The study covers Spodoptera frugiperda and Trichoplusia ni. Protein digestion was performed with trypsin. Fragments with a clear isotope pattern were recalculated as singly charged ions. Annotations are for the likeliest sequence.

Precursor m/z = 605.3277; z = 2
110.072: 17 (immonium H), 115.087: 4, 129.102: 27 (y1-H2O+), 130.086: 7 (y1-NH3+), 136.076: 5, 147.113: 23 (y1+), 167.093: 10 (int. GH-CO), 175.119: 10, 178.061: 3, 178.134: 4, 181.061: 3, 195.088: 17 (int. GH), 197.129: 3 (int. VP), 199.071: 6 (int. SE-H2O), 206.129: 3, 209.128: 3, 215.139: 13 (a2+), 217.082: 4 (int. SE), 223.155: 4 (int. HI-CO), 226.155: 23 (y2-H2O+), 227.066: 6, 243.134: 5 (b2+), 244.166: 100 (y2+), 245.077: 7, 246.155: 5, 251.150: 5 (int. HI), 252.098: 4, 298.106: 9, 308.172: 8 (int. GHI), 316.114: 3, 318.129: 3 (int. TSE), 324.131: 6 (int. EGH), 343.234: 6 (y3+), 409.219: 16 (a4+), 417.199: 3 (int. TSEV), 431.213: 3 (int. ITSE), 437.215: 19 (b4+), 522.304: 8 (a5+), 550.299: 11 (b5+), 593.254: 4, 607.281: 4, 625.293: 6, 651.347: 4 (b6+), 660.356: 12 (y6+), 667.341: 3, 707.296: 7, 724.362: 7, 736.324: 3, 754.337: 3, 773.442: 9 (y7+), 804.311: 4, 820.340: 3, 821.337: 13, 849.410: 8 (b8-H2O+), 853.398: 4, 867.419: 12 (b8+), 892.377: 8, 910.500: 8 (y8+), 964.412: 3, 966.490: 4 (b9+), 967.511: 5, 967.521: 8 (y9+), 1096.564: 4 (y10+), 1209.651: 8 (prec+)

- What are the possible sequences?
  LEGHITSEVPK
Confidence: 0.99

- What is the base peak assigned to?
  You are looking at y2+ at m/z 244.166, which corresponds to the last 2 residues (PK), charge 1+.

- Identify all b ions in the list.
  b2, b4, b5, b6, b8 and b9.

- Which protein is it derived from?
  Exportin-1 (LOC118265323, A0A0S2MU13, Spodoptera frugiperda), residues 803 to 813.